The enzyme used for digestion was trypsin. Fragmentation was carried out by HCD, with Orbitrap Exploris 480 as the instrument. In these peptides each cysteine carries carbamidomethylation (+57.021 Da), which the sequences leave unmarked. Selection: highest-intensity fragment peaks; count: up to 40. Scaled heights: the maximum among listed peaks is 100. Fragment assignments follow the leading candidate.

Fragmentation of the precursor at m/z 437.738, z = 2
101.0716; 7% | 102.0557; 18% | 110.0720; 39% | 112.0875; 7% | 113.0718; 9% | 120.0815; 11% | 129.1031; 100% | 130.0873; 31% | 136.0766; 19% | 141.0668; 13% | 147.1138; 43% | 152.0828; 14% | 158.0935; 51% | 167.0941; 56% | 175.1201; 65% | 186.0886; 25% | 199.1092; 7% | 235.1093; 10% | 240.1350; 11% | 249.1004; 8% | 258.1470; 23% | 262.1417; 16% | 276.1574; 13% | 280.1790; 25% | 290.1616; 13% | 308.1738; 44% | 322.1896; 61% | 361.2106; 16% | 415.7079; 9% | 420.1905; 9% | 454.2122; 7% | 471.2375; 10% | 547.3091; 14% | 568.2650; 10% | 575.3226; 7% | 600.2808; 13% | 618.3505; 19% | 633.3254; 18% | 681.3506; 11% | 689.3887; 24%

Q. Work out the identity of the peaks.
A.
147.1138 y1 +K
262.1417 y2 +D
361.2106 y3 +V
547.3091 y5 +SV
618.3505 y6 +A
689.3887 y7 +A
186.0886 b2 +NA
129.1031 y1-H2O
130.0873 y1-NH3
158.0935 a2
240.1350 internal-ASV-H2O
258.1470 internal-ASV

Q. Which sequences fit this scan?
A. NAAASVVDK
Reliability: 99%